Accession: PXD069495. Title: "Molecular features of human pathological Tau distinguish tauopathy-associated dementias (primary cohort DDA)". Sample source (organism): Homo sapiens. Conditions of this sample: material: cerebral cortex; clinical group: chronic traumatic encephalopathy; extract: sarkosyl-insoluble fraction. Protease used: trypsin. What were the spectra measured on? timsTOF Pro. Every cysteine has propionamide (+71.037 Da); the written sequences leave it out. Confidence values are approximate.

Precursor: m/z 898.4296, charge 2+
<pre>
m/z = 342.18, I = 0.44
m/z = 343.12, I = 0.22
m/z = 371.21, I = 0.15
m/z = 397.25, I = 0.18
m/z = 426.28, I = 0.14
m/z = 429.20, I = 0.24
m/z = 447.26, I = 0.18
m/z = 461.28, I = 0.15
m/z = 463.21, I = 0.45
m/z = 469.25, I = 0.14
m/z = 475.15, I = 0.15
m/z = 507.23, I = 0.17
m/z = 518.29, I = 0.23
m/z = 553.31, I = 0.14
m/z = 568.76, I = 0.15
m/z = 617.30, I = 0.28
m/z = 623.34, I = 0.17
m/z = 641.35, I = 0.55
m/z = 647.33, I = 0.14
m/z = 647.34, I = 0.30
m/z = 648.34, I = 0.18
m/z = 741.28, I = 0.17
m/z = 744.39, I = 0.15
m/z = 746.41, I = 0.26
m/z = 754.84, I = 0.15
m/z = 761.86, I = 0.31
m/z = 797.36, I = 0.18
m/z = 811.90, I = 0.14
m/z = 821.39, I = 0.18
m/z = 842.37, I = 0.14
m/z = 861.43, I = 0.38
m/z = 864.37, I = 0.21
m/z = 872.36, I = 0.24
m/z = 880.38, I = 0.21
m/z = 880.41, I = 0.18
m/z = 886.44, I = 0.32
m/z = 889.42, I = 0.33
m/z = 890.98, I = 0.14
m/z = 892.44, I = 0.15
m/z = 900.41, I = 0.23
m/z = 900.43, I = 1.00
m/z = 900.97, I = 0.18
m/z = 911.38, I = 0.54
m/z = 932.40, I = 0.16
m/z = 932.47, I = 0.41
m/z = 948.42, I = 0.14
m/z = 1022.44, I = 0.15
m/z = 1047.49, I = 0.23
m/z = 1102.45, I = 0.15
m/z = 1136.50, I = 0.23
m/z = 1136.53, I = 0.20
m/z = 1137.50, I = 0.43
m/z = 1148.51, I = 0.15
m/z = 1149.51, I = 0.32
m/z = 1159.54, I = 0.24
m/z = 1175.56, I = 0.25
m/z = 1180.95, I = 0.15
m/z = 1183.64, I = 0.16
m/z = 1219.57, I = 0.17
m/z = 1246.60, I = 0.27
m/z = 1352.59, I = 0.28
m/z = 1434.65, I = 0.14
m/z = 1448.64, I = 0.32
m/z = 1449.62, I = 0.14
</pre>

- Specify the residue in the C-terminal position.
  K, lysine.

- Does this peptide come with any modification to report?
  No, there is none to report.

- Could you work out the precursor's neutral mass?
  1794.845 Da, where the mass equals 2 times (m/z − 1.00728).

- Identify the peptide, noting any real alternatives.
  #1 FSLDSAQDADVEGNSLK (confidence 0.99)

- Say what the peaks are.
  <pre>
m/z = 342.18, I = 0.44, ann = n/a
m/z = 343.12, I = 0.22, ann = n/a
m/z = 371.21, I = 0.15, ann = n/a
m/z = 397.25, I = 0.18, ann = n/a
m/z = 426.28, I = 0.14, ann = n/a
m/z = 429.20, I = 0.24, ann = n/a
m/z = 447.26, I = 0.18, ann = n/a
m/z = 461.28, I = 0.15, ann = y4+
m/z = 463.21, I = 0.45, ann = b4+
m/z = 469.25, I = 0.14, ann = n/a
m/z = 475.15, I = 0.15, ann = n/a
m/z = 507.23, I = 0.17, ann = n/a
m/z = 518.29, I = 0.23, ann = y5+
m/z = 553.31, I = 0.14, ann = n/a
m/z = 568.76, I = 0.15, ann = n/a
m/z = 617.30, I = 0.28, ann = n/a
m/z = 623.34, I = 0.17, ann = n/a
m/z = 641.35, I = 0.55, ann = n/a
m/z = 647.33, I = 0.14, ann = y6+
m/z = 647.34, I = 0.30, ann = n/a
m/z = 648.34, I = 0.18, ann = n/a
m/z = 741.28, I = 0.17, ann = n/a
m/z = 744.39, I = 0.15, ann = n/a
m/z = 746.41, I = 0.26, ann = y7+
m/z = 754.84, I = 0.15, ann = n/a
m/z = 761.86, I = 0.31, ann = n/a
m/z = 797.36, I = 0.18, ann = n/a
m/z = 811.90, I = 0.14, ann = n/a
m/z = 821.39, I = 0.18, ann = n/a
m/z = 842.37, I = 0.14, ann = n/a
m/z = 861.43, I = 0.38, ann = y8+
m/z = 864.37, I = 0.21, ann = b8+
m/z = 872.36, I = 0.24, ann = n/a
m/z = 880.38, I = 0.21, ann = n/a
m/z = 880.41, I = 0.18, ann = n/a
m/z = 886.44, I = 0.32, ann = n/a
m/z = 889.42, I = 0.33, ann = prec-H2O++
m/z = 890.98, I = 0.14, ann = n/a
m/z = 892.44, I = 0.15, ann = n/a
m/z = 900.41, I = 0.23, ann = n/a
m/z = 900.43, I = 1.00, ann = n/a
m/z = 900.97, I = 0.18, ann = n/a
m/z = 911.38, I = 0.54, ann = n/a
m/z = 932.40, I = 0.16, ann = n/a
m/z = 932.47, I = 0.41, ann = y9+
m/z = 948.42, I = 0.14, ann = n/a
m/z = 1022.44, I = 0.15, ann = n/a
m/z = 1047.49, I = 0.23, ann = y10+
m/z = 1102.45, I = 0.15, ann = n/a
m/z = 1136.50, I = 0.23, ann = n/a
m/z = 1136.53, I = 0.20, ann = n/a
m/z = 1137.50, I = 0.43, ann = n/a
m/z = 1148.51, I = 0.15, ann = n/a
m/z = 1149.51, I = 0.32, ann = b11+
m/z = 1159.54, I = 0.24, ann = n/a
m/z = 1175.56, I = 0.25, ann = y11+
m/z = 1180.95, I = 0.15, ann = n/a
m/z = 1183.64, I = 0.16, ann = n/a
m/z = 1219.57, I = 0.17, ann = n/a
m/z = 1246.60, I = 0.27, ann = y12+
m/z = 1352.59, I = 0.28, ann = n/a
m/z = 1434.65, I = 0.14, ann = n/a
m/z = 1448.64, I = 0.32, ann = y14+
m/z = 1449.62, I = 0.14, ann = b14+
</pre>

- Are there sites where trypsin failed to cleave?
  No, none.